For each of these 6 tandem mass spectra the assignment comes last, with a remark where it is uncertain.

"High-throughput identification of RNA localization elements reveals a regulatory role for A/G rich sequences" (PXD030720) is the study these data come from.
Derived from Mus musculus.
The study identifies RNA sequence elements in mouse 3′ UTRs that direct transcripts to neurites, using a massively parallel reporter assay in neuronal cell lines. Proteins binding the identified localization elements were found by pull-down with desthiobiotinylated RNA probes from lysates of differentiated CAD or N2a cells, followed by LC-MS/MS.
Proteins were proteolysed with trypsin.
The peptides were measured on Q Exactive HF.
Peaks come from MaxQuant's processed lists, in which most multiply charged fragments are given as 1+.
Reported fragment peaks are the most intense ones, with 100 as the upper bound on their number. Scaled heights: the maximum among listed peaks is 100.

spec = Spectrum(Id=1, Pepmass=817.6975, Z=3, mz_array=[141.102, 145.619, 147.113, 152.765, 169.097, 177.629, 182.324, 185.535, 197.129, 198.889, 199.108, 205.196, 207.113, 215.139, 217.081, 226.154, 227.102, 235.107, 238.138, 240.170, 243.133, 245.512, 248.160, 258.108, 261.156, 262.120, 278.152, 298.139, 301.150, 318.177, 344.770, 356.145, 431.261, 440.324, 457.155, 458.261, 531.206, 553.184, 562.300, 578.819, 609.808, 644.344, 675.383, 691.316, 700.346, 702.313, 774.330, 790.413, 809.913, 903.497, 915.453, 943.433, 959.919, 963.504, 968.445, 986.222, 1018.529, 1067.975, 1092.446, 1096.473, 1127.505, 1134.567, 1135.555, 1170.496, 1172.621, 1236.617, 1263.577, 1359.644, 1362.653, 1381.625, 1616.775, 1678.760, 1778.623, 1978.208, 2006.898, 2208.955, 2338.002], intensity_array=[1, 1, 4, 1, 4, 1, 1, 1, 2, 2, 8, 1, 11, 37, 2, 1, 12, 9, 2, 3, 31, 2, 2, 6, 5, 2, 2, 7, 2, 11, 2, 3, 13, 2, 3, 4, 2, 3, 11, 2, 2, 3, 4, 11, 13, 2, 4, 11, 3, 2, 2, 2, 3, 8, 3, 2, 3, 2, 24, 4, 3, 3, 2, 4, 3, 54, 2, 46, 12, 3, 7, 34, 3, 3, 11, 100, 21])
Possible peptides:
1. IESDAQEPAEPEDDLDIMLGNK plus a sodium ion in place of a proton (+21.982 Da), site not determined (prob. 90%)
What each peak is: y(1) 147.11, y(2) 261.16, y(3) 318.18, y(4) 431.26, y(5) 562.30, y(6) 675.38, y(7) 790.41, y(8) 903.50, y(9) 1018.53, y(12) 1381.63, y(12)^2+ 691.32, y(15) 1678.76, y(18) 2006.90, y(20) 2208.96, y(21) 2338.00, b(2) 243.13, y(3)-17 301.15, y(17)-17^2+ 959.92, y(20)-17^2+ 1096.47, a(2) 215.14, internal PA-28 141.10, internal PA 169.10, internal EP-28 199.11, internal ES 217.08, internal EP 227.10, internal QE 258.11, internal EPA 298.14

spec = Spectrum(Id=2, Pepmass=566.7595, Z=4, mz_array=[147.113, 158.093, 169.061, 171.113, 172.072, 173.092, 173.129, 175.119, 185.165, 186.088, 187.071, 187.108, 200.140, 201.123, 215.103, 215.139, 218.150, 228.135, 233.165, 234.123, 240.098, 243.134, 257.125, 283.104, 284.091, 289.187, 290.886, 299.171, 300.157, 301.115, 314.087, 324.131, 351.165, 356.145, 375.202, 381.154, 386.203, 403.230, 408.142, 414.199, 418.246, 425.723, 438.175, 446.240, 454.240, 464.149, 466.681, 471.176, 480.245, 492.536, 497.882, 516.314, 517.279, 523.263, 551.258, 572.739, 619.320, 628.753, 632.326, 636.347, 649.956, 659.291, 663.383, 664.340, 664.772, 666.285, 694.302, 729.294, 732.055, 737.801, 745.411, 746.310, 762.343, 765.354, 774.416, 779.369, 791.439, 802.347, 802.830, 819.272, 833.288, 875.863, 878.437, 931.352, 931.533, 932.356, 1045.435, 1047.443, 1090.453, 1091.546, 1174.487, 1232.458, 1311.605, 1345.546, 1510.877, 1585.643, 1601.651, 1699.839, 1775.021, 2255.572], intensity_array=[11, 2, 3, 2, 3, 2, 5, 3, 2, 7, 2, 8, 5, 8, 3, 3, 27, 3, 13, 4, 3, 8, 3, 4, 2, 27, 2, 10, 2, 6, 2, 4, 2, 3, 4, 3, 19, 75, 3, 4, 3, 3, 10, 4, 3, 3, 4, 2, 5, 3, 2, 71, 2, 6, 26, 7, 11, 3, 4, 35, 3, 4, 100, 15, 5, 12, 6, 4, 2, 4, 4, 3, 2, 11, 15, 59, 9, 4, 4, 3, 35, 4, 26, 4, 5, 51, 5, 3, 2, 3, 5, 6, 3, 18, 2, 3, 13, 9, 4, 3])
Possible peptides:
1. LGEHNIDVLEGNEQFINAAK and an iron(III) ion in place of three protons (+52.911 Da), position not fixed by the fragments (prob. 90%)
What each peak is: y(1) 147.11, y(2) 218.15, y(3) 289.19, y(4) 403.23, y(5) 516.31, y(6) 663.38, y(7) 791.44, y(10)^2+ 572.74, b(2) 171.11, b(3) 300.16, b(5) 551.26, b(6) 664.34, b(7) 779.37, b(8) 878.44, b(14) 1601.65, y(2)-18 200.14, y(2)-17 201.12, y(4)-17 386.20, y(7)-17 774.42, b(7)-17 762.34, a(5) 523.26, a(6) 636.35, internal NA-28 158.09, internal GE-18 169.06, internal GN 172.07, internal NA 186.09, internal GE 187.07, internal DV-28 187.11, internal DV 215.10, internal LE-28 215.14, internal NI 228.14, internal LE 243.13, internal NAA 257.13, internal EGN-18 283.10, internal INA 299.17, internal EGN 301.12, internal GEH 324.13, internal FIN 375.20, internal EHN 381.15, internal LEGN 414.20, internal GEHN 438.18, internal FINA 446.24

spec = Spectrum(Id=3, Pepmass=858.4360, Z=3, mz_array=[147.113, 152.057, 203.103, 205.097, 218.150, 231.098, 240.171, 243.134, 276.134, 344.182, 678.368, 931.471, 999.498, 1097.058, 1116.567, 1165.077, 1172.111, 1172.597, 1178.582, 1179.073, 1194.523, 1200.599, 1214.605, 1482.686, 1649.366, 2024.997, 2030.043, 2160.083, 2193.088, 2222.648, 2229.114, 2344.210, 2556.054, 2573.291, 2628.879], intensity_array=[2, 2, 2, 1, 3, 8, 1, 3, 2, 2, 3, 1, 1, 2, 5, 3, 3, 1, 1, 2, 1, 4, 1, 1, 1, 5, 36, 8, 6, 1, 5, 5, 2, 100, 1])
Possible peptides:
1. TELAEPIAIRPTSETVMYPAYAK plus a sodium ion in place of a proton (+21.982 Da), site not determined (prob. 40%)
What each peak is: y(1) 147.11, y(2) 218.15, y(18) 2030.04, y(21)^2+ 1172.11, b(2) 231.10, b(3) 344.18, b(17)^2+ 931.47, b(18) 2025.00, b(20) 2193.09, b(20)^2+ 1097.06, b(21)^2+ 1178.58, a(2) 203.10, prec 2573.29, b(21)^2+ iso1 1179.07

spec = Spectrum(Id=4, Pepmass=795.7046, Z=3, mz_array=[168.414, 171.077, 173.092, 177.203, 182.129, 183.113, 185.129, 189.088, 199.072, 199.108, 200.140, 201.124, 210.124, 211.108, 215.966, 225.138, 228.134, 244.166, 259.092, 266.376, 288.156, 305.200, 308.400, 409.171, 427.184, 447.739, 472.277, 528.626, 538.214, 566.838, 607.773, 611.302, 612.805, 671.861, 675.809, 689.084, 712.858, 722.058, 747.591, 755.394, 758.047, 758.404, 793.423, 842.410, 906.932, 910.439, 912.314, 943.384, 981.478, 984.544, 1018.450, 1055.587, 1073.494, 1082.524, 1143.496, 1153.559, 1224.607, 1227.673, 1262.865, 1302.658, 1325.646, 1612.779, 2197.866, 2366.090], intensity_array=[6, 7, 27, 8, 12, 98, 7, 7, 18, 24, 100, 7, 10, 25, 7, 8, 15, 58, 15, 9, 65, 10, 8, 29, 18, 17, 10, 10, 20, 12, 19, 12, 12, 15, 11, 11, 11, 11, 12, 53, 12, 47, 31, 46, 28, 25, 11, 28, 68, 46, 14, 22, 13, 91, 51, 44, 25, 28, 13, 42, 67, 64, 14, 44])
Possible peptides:
1. QVDTEEAGMVTAATASNVKAS[+79.9663]PK (prob. 90%)
2. QVDTEEAGMVTAATAS[+79.9663]NVKASPK (prob. 5%)
PTMs: phosphorylation on S21
What each peak is under the best match: y(2) 244.17, y(8) 910.44, y(9) 981.48, y(10) 1082.52, y(11) 1153.56, y(12) 1224.61, y(12)^2+ 612.81, y(13) 1325.65, y(14)^2+ 712.86, y(16) 1612.78, y(17)^2+ 842.41, y(18)^2+ 906.93, b(2) 228.13, y(10)-98 984.54, y(11)-98 1055.59, y(13)-98 1227.67, y(17)-98^2+ 793.42, b(2)-18 210.12, b(2)-17 211.11, b(4)-17 427.18, b(9)-18 943.38, b(11)-18 1143.50, a(2) 200.14, internal TA 173.09, internal VT-18 183.11, internal VT 201.12, internal EE 259.09

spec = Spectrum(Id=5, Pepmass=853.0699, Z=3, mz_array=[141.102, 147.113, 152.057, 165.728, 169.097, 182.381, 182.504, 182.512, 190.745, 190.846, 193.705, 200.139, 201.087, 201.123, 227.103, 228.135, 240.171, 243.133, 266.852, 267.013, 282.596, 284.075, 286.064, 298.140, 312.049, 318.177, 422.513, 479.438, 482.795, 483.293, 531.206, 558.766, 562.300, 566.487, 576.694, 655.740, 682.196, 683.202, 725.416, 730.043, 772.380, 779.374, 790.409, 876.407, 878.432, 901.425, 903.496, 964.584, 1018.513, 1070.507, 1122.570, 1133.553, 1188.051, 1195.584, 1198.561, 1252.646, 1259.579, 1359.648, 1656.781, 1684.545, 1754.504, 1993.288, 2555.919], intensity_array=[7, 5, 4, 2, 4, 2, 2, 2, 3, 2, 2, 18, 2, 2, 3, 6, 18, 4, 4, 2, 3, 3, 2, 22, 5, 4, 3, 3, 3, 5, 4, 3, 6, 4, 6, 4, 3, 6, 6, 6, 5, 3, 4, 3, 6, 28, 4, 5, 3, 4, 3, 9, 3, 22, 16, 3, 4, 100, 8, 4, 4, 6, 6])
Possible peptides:
1. KIESDAQEPAEPEDDLDIMLGNK (prob. 90%)
PTMs: none
What each peak is: y(1) 147.11, y(3) 318.18, y(5) 562.30, y(7) 790.41, y(8) 903.50, y(9) 1018.51, y(10) 1133.55, y(12) 1359.65, y(15) 1656.78, b(7) 772.38, b(8) 901.43, b(11) 1198.56, y(10)-17^2+ 558.77, internal PA-28 141.10, internal PA 169.10, internal AE 201.09, internal EP 227.10, internal IE 243.13, internal EPA 298.14

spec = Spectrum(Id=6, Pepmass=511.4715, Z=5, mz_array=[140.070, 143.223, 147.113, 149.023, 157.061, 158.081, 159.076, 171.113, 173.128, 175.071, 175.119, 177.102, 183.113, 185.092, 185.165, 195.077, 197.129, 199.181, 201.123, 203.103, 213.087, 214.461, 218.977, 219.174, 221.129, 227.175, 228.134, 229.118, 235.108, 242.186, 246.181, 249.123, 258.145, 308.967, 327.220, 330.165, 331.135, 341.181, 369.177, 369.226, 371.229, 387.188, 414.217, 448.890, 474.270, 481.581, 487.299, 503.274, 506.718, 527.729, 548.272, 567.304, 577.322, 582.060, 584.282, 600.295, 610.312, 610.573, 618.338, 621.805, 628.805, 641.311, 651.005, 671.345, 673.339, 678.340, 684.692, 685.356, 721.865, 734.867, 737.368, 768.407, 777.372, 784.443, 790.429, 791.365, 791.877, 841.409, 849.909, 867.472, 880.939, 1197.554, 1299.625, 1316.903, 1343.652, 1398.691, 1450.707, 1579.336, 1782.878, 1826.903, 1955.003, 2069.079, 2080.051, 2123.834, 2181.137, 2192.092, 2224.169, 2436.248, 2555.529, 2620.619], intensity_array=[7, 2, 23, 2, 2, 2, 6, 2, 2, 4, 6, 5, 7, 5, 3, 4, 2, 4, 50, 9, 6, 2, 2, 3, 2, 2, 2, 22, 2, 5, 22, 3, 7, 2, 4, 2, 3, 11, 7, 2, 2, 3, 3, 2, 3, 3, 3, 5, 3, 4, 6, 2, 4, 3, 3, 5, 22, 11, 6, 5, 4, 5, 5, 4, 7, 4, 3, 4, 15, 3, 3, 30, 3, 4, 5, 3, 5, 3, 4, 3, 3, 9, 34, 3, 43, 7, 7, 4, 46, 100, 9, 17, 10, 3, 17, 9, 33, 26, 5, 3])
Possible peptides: not identified